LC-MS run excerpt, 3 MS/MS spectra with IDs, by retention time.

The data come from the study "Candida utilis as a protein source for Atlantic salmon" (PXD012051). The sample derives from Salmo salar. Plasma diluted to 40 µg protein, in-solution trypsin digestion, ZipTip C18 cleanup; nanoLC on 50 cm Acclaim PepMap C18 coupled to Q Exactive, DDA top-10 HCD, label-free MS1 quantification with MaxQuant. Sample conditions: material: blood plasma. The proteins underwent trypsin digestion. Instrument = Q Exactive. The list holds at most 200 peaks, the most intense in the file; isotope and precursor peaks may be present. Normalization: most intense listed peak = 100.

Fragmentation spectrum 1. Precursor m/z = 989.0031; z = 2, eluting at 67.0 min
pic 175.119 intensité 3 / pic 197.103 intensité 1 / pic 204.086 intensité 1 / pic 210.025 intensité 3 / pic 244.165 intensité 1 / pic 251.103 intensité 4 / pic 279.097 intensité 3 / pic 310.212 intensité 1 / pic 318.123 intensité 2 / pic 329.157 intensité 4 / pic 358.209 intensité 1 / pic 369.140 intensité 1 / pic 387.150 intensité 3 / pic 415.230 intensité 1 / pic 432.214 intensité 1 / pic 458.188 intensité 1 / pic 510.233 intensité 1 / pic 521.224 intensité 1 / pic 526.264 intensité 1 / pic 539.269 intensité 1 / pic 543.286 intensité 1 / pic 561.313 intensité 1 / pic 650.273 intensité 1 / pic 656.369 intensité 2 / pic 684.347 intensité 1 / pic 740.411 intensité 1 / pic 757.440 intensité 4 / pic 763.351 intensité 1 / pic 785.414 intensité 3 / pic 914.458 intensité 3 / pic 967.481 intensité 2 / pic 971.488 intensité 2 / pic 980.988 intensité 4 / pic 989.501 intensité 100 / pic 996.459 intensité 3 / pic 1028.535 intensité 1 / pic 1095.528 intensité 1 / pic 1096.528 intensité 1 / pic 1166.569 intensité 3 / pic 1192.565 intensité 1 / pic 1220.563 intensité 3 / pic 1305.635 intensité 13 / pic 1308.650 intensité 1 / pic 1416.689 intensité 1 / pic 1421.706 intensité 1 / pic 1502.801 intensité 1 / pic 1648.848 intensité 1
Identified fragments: 175.119: y1 | 197.103: b2-NH3 | 310.212: int PVI | 318.123: y2-NH3 | 329.157: b3 | 561.313: y4 | 684.347: b6 | 740.411: y6-NH3 | 757.440: y6 | 1192.565: a11 | 1220.563: b11 | 1416.689: b13 | 1421.706: y12 | 1648.848: y14
Putative IDs:
- GRDQVQSTNSFPVIIC(cam)R, probability 0.90
Modified residues: carbamidomethylation on C16 | Calculated mass: 1975.9898 Da | Stretches of unproven order: G1-D3, Q4-V5, S7-F11, P12-V13, I14-C16

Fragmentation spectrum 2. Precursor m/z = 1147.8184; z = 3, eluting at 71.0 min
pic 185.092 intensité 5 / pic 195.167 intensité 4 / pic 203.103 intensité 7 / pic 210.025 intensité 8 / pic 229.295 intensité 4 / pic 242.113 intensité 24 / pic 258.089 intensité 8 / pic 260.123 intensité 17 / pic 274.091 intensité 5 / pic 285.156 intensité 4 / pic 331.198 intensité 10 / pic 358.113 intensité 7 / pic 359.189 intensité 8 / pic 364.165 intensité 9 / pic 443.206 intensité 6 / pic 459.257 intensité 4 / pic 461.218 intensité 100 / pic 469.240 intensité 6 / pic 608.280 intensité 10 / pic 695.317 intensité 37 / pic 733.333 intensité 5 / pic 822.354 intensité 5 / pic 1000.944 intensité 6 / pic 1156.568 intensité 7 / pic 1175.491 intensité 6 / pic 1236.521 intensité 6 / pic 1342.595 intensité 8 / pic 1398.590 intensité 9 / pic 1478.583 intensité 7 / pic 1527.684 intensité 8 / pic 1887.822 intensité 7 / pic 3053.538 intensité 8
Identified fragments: 185.092: b2-H2O | 203.103: b2 | 242.113: b3-H2O | 258.089: int PC(cam) | 260.123: b3 | 285.156: int GVQ | 331.198: a4 | 359.189: b4 | 364.165: y3 | 443.206: y4-H2O | 461.218: y4 | 469.240: b5-H2O | 608.280: y5 | 695.317: y6 | 1342.595: y12 | 1527.684: y14
Putative IDs:
- TTGVQC(cam)SC(cam)AEGYQLDEDGKTC(cam)SEAVSFPC(cam)GK, probability 0.90
Modified residues: carbamidomethylation on C6, carbamidomethylation on C8, carbamidomethylation on C21 and carbamidomethylation on C29 | Calculated mass: 3440.4265 Da | Stretches of unproven order: Q5-D17, G18-K19, T20-V25, C29-K31

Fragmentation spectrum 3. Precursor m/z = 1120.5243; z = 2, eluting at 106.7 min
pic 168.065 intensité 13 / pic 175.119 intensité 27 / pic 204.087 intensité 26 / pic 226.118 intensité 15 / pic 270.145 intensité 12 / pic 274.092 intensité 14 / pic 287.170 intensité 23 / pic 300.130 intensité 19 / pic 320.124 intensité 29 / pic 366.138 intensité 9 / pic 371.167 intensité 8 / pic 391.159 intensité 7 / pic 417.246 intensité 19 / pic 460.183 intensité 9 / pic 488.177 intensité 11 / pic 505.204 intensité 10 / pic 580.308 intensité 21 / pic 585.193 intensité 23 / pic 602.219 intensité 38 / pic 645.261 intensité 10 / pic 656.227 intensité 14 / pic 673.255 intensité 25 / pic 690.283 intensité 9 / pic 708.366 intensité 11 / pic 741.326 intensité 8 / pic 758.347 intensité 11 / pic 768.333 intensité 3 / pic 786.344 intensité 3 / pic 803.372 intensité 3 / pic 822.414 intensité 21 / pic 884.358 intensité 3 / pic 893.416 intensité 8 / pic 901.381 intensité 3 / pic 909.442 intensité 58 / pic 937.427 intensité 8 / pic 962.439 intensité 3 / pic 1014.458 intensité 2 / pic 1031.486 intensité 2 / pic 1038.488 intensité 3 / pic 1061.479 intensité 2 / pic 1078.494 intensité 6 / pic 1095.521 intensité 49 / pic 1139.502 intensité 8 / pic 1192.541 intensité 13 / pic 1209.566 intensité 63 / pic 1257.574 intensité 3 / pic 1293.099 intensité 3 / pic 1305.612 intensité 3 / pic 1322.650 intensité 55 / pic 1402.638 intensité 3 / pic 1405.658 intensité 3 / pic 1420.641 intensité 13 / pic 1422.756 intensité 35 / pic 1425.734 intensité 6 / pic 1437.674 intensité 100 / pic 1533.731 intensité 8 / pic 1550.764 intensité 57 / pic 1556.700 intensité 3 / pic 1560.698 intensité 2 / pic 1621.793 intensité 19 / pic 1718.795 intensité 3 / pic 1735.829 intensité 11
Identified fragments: 175.119: y1 | 300.130: int ANN | 320.124: b3 | 371.167: int ANNA | 391.159: b4 | 417.246: y3 | 488.177: b5-NH3 | 505.204: b5 | 580.308: y4 | 602.219: b6-NH3 | 673.255: b7-NH3 | 690.283: b7 | 708.366: y5 | 786.344: b8-NH3 | 803.372: b8 | 822.414: y6 | 909.442: y7 | 1014.458: b10-NH3 | 1031.486: b10 | 1078.494: y8-NH3 | 1095.521: y8 | 1192.541: y9-NH3 | 1209.566: y9 | 1305.612: y10-NH3 | 1322.650: y10 | 1420.641: y11-NH3 | 1437.674: y11 | 1533.731: y12-NH3 | 1550.764: y12 | 1621.793: y13 | 1735.829: y14
Putative IDs:
- FGDANNAIDLNWSNQYLER, probability 0.99
Modified residues: none | Calculated mass: 2239.0294 Da | Stretches of unproven order: F1-D3, L17-E18